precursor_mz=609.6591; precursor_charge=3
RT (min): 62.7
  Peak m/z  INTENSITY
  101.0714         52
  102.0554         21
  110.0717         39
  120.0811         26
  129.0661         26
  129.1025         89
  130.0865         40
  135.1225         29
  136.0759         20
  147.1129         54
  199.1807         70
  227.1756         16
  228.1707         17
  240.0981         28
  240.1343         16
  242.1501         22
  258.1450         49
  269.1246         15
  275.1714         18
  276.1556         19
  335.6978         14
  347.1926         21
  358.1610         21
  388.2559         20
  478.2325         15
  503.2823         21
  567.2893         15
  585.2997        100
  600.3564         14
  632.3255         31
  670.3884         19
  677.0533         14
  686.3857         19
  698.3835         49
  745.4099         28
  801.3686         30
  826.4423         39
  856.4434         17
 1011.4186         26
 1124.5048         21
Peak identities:
147.1129: y1
275.1714: y2
388.2559: y3
503.2823: y4
632.3255: y5
745.4099: y6
585.2997: b5
698.3835: b6
826.4423: b7
129.1025: y1-H2O
130.0865: y1-NH3
258.1450: y2-NH3
856.4434: y7-NH3
269.1246: b2-NH3
567.2893: b5-H2O
102.0554: a1
670.3884: a6
242.1501: LQ internal
358.1610: IED internal
101.0714: immonium Q
Peptide: ERIGELQQQIEDLQK - 99%
PTMs: none | Chemical formula: C77H131N23O28 | Error: +1.1 ppm | Intensity explained: 60% | Bond coverage: 9 of 14 | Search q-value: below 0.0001 | Source protein: Protein Hook homolog 1 (Hook1, Q8BIL5) | Protein positions: 515-529 | Stretches of unproven order: E1-E5

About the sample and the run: The sample derives from Mus musculus. The sample: fraction: SAX fraction pH 3. Enzymatic digestion was performed using trypsin. Acquired with HCD fragmentation.